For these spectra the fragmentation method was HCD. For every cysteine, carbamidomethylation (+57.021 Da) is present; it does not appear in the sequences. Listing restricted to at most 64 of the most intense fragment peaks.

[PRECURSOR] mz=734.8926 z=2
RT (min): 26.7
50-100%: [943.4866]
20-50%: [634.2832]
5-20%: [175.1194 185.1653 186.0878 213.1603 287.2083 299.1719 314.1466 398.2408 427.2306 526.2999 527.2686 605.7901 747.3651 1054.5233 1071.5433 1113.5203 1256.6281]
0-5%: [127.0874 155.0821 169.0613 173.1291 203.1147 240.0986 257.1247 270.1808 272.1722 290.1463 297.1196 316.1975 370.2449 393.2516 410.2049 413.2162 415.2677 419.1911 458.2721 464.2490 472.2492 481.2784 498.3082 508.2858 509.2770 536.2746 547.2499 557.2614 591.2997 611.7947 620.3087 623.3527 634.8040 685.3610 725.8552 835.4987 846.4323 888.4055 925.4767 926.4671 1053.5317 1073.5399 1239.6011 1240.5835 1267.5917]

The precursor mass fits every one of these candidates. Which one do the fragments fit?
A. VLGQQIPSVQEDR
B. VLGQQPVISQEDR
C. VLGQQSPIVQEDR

The answer is B, VLGQQPVISQEDR.

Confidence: very strong, 99%
Fragment assignments:
175.1194	y1+
185.1653	a2+
186.0878	int. GQ
213.1603	b2+
257.1247	int. QQ
270.1808	b3+
290.1463	y2+
299.1719	int. LGQ
314.1466	int. GQQ
370.2449	a4+
398.2408	b4+
419.1911	y3+
427.2306	int. LGQQ
472.2492	y8++
498.3082	a5+
508.2858	b5-H2O+
509.2770	b5-NH3+
526.2999	b5+
527.2686	y9-H2O++
536.2746	y9++
547.2499	y4+
591.2997	y10-H2O++
620.3087	y11-NH3++
623.3527	b6+
634.2832	y5+
685.3610	y12++
747.3651	y6+
835.4987	b8+
846.4323	y7+
925.4767	y8-H2O+
926.4671	y8-NH3+
943.4866	y8+
1053.5317	y9-H2O+
1054.5233	y9-NH3+
1071.5433	y9+
1239.6011	y11-NH3+
1256.6281	y11+